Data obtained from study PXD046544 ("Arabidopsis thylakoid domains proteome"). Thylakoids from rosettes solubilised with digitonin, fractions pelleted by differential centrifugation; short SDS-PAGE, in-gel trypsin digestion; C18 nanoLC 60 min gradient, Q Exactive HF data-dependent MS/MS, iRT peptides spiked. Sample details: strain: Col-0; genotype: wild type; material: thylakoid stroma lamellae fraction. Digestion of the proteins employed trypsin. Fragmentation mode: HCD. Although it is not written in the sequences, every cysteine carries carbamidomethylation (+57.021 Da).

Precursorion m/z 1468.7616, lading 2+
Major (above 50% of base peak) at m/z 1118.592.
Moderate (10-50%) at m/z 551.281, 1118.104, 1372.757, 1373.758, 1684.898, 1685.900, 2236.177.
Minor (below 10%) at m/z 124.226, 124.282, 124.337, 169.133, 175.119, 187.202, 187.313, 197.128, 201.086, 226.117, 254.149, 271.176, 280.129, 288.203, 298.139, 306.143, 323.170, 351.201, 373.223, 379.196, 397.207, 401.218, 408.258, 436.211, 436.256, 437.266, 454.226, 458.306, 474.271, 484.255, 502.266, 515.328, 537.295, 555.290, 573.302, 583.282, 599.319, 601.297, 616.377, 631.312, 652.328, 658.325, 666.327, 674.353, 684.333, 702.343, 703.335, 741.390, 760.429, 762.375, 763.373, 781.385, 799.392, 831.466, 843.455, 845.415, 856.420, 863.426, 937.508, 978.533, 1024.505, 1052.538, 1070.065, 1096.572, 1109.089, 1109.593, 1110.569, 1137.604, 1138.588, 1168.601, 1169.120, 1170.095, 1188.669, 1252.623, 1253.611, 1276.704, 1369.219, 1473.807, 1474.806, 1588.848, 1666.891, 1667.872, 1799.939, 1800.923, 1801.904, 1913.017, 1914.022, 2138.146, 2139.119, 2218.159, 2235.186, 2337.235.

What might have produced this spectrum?
- EAPVGFTPPQLDPNTPSPIFAGSTGGLLR (99%)

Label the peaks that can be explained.
y1 (175.12), y2 (288.20), y4 (458.31), y5 (515.33), y6 (616.38), y8 (760.43), y9 (831.47), y10 (978.53), y12 (1188.67), y14 (1372.76), y15 (1473.81), y17 (1684.90), y18 (1799.94), y19 (1913.02), y22 (2235.19), y23++ (1168.60), b2 (201.09), b3 (298.14), b4 (397.21), b5 (454.23), b6 (601.30), b7 (702.34), b8 (799.39), b10 (1024.51), b11 (1137.60), b12 (1252.62), y2-NH3 (271.18), y17-H2O (1666.89), y17-NH3 (1667.87), y22-NH3 (2218.16), y22-H2O++ (1109.09), b3-H2O (280.13), b4-H2O (379.20), b6-H2O (583.28), b7-H2O (684.33), b8-H2O (781.39), a6 (573.30), a7 (674.35), a11 (1109.59), internal-PVG (254.15), internal-GFT (306.14), internal-PPQ (323.17), internal-PVGF (401.22), internal-PPQL (436.26), internal-PVGFT (502.27), internal-PPQLD (551.28), internal-PVGFTP (599.32), y14 13C (1373.76), y15 13C (1474.81), y17 13C (1685.90)

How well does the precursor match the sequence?
Calc. m/z 1468.7613, error +0.2 ppm.